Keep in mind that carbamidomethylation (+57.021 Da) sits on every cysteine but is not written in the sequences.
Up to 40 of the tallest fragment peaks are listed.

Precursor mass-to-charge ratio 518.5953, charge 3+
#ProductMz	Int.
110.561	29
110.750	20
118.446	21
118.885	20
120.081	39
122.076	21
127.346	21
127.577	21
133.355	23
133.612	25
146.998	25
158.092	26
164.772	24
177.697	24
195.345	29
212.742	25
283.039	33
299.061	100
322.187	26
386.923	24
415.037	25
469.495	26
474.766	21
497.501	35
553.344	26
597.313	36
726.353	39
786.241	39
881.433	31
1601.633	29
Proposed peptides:
* KAEAGAGAATEFQFR (tentative, 60%)
Ions assigned: F immonium = 120.081, y1-NH3 = 158.092, y2 = 322.187, y4 = 597.313, y5 = 726.353, y7-NH3 = 881.433

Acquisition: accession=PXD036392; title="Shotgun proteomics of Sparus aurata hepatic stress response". Organism(s): Sparus aurata. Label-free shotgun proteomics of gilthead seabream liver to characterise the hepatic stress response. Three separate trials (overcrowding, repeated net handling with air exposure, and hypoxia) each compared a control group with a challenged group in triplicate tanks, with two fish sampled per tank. Cleavage enzyme: trypsin. The mass spectrometer used for acquisition was Q Exactive.